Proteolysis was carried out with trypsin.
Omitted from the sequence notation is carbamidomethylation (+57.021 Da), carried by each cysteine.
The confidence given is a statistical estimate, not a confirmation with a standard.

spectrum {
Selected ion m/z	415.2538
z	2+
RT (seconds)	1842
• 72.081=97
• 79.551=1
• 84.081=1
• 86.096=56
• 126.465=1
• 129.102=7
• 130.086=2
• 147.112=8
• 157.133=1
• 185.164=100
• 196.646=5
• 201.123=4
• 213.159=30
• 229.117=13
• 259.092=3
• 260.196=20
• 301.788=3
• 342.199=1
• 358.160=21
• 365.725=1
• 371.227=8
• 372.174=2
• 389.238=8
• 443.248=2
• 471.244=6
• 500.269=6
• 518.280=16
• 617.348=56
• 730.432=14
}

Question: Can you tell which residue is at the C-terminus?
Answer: Lysine, K.

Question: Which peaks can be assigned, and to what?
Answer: 72.081: V immonium; 84.081: K-NH3 immonium; 86.096: L/I immonium; 129.102: y1-H2O; 130.086: y1-NH3; 147.112: y1; 185.164: a2; 201.123: internal VE-CO; 213.159: b2; 229.117: internal VE; 259.092: internal EE; 260.196: y2; 342.199: internal LVE; 358.160: internal VEE; 371.227: y3-H2O; 372.174: internal EEL; 389.238: y3; 471.244: internal LVEE; 500.269: y4-H2O; 518.280: y4; 617.348: y5; 730.432: y6

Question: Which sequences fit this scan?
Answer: VLVEELK
Certainty: very high, 99%

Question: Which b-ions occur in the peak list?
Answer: b2.

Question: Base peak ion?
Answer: The ion at m/z 185.164 is a2, corresponding to the first 2 residues (VL), charge 1+, minus CO.

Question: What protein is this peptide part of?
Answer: Ankyrin repeat protein (SMACR_07338, A0A8S8ZEH9), residues 82 to 88.

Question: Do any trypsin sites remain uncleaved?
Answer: There are none.